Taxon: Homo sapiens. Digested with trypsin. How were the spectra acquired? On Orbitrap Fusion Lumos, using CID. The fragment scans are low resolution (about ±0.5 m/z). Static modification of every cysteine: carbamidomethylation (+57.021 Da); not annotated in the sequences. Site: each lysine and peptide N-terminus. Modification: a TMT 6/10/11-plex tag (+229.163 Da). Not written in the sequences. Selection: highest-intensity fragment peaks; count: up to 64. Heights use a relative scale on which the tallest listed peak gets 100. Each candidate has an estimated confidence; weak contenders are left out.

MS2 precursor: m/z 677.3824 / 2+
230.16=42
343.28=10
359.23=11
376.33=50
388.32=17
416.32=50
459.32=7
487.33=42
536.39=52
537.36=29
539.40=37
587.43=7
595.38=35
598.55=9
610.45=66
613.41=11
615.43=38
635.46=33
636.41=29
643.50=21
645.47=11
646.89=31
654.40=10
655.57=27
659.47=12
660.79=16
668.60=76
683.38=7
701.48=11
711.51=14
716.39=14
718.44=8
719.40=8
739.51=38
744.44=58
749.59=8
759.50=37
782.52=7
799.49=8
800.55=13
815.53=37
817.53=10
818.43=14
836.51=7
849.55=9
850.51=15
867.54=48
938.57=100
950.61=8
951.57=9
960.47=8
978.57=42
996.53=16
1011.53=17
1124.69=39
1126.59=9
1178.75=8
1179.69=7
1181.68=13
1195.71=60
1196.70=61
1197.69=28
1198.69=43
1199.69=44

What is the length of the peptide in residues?
7 residues long.

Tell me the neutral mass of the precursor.
By the relation M = (m/z − 1.00728) × 2, M is 1352.750 Da.

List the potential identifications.
WAQEAYK (99%)

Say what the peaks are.
376.33  y1
539.40  y2
610.45  y3
739.51  y4
867.54  y5
938.57  y6
416.32  b1
487.33  b2
615.43  b3
744.44  b4
815.53  b5
978.57  b6
359.23  y1-NH3
849.55  y5-H2O
850.51  y5-NH3
960.47  b6-H2O
388.32  a1
459.32  a2
587.43  a3
668.60  p-H2O++

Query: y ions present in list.
y1, y2, y3, y4, y5 and y6.

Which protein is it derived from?
Ski oncogene (SKI, P12755), residues 42 to 48.